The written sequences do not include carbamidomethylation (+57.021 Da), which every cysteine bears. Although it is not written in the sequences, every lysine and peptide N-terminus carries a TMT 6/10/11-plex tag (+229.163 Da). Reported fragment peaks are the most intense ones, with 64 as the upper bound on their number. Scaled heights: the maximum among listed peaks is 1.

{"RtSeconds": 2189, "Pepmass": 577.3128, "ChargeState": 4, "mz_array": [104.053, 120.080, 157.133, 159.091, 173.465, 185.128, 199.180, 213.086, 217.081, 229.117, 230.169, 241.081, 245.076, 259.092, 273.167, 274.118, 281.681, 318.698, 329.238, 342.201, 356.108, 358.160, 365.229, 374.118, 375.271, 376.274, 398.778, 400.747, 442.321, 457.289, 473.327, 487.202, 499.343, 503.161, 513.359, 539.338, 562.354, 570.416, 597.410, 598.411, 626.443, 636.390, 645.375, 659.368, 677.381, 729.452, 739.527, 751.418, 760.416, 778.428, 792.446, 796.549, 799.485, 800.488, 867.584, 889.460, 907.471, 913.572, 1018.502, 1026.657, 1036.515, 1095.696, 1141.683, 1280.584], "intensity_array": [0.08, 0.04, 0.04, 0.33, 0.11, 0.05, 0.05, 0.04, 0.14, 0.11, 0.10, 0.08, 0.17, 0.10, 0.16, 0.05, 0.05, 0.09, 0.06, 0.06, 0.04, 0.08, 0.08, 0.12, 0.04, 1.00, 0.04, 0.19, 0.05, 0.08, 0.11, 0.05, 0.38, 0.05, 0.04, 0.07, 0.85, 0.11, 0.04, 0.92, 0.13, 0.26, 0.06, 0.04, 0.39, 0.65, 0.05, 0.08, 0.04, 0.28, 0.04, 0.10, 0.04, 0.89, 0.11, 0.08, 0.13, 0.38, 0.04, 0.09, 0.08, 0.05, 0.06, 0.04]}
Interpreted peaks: y1+ 376.274; b4+ 598.411; b6+ 800.488; y2+ 562.354; b5+ 729.452; y3+ 677.381; b7+ 913.572; b3+ 499.343; imm. W 159.091; y4+ 778.428; internal DE 245.076; y2-NH3++ 273.167; internal TD 217.081; y5+ 907.471; internal DEE 374.118; a4+ 570.416; internal LD 229.117; intact tag 230.169; internal EE 259.092; b8+ 1026.657; y5-H2O+ 889.460; internal EE-H2O 241.081; internal LDE 358.160; imm. M 104.053; y6+ 1036.515; b1+ 329.238; b9+ 1141.683; internal LLD 342.201; internal LDEE 487.202; y2++ 281.681; b2+ 442.321; internal AL 185.128; internal DEEE 503.161; y4-H2O+ 760.416; internal AL-CO 157.133; y8+ 1280.584; y6-H2O+ 1018.502; internal DEE-H2O 356.108; y3-H2O+ 659.368
Candidate: VLGVMALLDEEETDWK - very strong, 99%
Chemical formula: C98[13C]8H170N20[15N]2O32S
Theoretical neutral mass: 2305.2281 Da
Explained intensity: 81%

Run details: The biological source of the sample is Thermochaetoides thermophila. Enzyme: trypsin. These are HCD spectra acquired on Q Exactive Plus.